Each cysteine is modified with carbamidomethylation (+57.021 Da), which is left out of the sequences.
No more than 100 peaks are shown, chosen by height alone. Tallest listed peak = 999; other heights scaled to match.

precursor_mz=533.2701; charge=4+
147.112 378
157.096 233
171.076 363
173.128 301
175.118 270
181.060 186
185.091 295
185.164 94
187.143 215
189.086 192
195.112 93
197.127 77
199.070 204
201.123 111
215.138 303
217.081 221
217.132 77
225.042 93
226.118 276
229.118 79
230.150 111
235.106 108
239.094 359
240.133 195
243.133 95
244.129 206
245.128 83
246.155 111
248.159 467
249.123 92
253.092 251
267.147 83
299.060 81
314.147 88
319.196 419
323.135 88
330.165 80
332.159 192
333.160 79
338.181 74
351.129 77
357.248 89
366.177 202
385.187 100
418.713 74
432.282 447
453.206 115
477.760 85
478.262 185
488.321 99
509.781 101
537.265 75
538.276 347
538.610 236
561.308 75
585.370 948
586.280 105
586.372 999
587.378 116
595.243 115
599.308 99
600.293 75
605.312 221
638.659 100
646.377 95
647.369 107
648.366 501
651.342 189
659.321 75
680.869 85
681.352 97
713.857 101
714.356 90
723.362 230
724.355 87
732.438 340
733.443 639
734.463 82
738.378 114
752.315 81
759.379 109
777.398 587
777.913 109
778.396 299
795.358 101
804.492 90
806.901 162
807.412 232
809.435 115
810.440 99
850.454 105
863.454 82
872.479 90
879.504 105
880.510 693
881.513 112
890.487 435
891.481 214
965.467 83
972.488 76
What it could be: {"ESTSLHDLNDKLESELATK": "very high, 99%"}
Modifications: none
Formula: C89H148N24O36
Theoretical neutral mass: 2129.0488 Da
Precursor error: +1.2 ppm
Share of listed intensity explained: 32%
Backbone bonds with an ion: 13 of 18
Protein: Liprin-alpha-3,Liprin-alpha-1,Kazrin,Liprin-alpha -2,Liprin-alpha,Liprin-alpha-4 (MEDL_61073, A0A8S3UUT9)
Residues: 335-353
Taxon: Mytilus edulis
Measured neutral mass: 2129.051 Da
Residues the ladder does not order: E1-S2, T3-S4, L8-D10, S14-E15
Peak annotations:
147.112 y1
189.086 a2
199.070 b2-H2O
217.081 b2
230.150 y2-H2O
248.159 y2
319.196 y3
330.165 int LES
338.181 int SLH
366.177 int LHD
432.282 y4
453.206 int SLHD
509.781 y9^2
538.276 y14^3
538.610 y14^3 iso1
638.659 y17^3
648.366 y6
680.869 y12^2
738.378 y13^2
752.315 b7-H2O
759.379 y7-H2O
777.398 y7
778.396 y7 iso1
806.901 y14^2
863.454 y15^2
872.479 y8-H2O
890.487 y8
Probable co-eluting peptide: SPFFPTIVR, 2+, precursor 532.30. Ions: y1 175.118, b2 185.091, b3 332.159, y4 488.321, y5 585.370, y6 732.438, y7 879.504

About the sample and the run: The sample under study is from Mytilus edulis. Conditions of this sample: material: digestive gland mitochondria; extract: phosphoprotein enrichment; treatment: hypoxia-reoxygenation (10 min anoxia, 15 min reoxygenation). Enzymatic digestion was performed using trypsin. Instrument | Q Exactive.